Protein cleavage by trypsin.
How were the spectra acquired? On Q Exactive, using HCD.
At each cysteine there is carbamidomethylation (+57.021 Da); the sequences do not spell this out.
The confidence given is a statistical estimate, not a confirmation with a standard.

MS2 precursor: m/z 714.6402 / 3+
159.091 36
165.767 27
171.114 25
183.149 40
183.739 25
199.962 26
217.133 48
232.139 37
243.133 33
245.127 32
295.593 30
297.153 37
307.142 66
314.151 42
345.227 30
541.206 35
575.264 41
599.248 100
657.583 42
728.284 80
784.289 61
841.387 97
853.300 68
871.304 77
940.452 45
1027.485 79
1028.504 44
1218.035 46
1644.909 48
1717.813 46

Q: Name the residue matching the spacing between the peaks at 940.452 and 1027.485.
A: The step is 87.033; serine (S) has residue mass 87.032 and matches it.

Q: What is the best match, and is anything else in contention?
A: DHCQWGSPFSVIEYECK
P(correct): 99%
Lower-ranked matches: nothing close

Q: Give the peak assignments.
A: {"599.25": "y4", "841.39": "y6", "728.28": "y5", "1027.49": "y8", "871.30": "b7", "853.30": "b7-18", "307.14": "y2", "784.29": "b6", "217.13": "PF-28 internal", "940.45": "y7", "159.09": "imm(W)", "243.13": "IE internal", "245.13": "PF internal"}

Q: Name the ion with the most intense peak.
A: The m/z 599.248 peak is y4, meaning the last 4 residues (YECK), charge 1+.